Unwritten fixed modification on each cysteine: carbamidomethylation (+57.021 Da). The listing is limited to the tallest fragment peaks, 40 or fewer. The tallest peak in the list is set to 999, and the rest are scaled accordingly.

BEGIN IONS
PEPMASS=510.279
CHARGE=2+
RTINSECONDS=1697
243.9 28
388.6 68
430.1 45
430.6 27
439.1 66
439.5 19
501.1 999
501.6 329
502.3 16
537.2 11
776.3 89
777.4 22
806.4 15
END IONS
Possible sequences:
1) AATPAAFATAK - favoured, 75%
Marked peaks:
mz,ion
537.2,y(5)+
776.3,y(8)+
388.6,y(8)++
439.1,y(9)++
243.9,b(3)+
430.1,y(9)-H2O++
501.1,parent-H2O++
777.4,y(8)+ 13C

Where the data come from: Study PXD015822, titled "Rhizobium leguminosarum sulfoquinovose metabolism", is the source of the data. The sample was obtained from Rhizobium cf. leguminosarum. Sample details: material: whole cell lysate; treatment: sulfoquinovose. Protease used: trypsin. Spectra were recorded on LTQ Orbitrap Elite using CID fragmentation. Low-resolution MS/MS; allow 0.5 m/z on fragment masses.